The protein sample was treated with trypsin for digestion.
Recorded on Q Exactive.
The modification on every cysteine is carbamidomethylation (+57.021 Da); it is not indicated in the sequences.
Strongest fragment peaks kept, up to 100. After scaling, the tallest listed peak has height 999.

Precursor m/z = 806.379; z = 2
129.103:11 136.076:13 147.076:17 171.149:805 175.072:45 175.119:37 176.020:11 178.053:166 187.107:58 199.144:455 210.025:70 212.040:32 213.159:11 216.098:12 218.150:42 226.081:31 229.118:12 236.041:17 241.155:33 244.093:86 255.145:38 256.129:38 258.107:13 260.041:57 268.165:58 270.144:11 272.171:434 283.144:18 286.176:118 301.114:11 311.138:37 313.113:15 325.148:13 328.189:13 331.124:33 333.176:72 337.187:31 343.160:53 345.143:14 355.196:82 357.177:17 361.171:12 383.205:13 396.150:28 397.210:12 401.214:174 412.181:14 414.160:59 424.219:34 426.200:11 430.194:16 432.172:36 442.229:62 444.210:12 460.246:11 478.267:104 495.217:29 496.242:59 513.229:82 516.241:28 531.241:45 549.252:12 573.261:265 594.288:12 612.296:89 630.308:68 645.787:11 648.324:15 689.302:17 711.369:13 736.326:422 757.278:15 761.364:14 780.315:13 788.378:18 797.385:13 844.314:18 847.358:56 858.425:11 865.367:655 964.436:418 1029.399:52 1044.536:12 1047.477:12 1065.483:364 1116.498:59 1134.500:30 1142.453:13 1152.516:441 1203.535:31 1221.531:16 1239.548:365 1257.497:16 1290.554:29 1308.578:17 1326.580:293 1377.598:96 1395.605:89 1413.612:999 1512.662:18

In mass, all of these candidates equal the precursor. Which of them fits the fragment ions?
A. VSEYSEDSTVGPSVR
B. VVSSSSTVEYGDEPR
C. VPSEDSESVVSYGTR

Option B.

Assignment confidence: 99%
Matched peaks:
imm. Y 136.076
internal SS-CO 147.076
a(2) 171.149
internal SS 175.072
y(1) 175.119
internal VS 187.107
b(2) 199.144
internal VE 229.118
y(2)-NH3 255.145
b(3)-H2O 268.165
y(2) 272.171
b(3) 286.176
b(4)-H2O 355.196
internal VSSS 361.171
y(3)-H2O 383.205
y(3) 401.214
b(5)-H2O 442.229
y(4) 516.241
y(5) 573.261
b(7)-H2O 630.308
b(7) 648.324
y(6) 736.326
y(7)-H2O 847.358
b(9)-H2O 858.425
y(7) 865.367
y(8) 964.436
y(9)-H2O 1047.477
y(9) 1065.483
y(10)-H2O 1134.500
y(10) 1152.516
y(11)-H2O 1221.531
y(11) 1239.548
y(12)-H2O 1308.578
y(12) 1326.580
y(13)-H2O 1395.605
y(13) 1413.612